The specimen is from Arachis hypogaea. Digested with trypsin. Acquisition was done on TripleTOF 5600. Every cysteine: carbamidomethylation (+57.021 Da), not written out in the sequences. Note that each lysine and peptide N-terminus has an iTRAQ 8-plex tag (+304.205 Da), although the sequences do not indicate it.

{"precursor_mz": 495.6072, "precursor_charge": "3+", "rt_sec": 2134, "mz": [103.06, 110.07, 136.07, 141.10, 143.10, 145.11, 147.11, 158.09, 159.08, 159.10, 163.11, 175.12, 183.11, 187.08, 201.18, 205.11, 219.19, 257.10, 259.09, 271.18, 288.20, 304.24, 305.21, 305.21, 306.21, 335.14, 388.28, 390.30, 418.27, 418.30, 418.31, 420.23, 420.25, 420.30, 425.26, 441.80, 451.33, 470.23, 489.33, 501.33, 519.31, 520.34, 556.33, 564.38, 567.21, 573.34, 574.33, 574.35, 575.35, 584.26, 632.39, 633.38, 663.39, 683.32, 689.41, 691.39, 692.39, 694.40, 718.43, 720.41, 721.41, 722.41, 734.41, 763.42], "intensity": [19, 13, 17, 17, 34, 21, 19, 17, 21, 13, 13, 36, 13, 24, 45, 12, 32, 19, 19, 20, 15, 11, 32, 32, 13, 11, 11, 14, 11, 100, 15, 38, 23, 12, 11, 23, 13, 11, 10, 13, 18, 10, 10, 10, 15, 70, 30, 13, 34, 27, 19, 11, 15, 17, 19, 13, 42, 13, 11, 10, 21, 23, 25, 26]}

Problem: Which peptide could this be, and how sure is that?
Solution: DVIGLVN[Deamidated]MYR
Match confidence: 0.95

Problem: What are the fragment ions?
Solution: 175.12 = y1, 584.26 = y4, 683.32 = y5, 420.23 = b1, 519.31 = b2, 632.39 = b3, 689.41 = b4, 158.09 = y1-NH3, 136.07 = imm Y, 305.21 = intact tag

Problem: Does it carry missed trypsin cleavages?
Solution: Missed sites: 0.

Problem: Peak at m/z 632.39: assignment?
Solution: m/z 632.39 represents b3, namely the first 3 residues (DVI), charge 1+.

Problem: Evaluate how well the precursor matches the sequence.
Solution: The mass error is -0.9 ppm, as the calculated m/z is 495.6077.

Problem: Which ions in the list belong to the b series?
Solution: b1, b2, b3 and b4.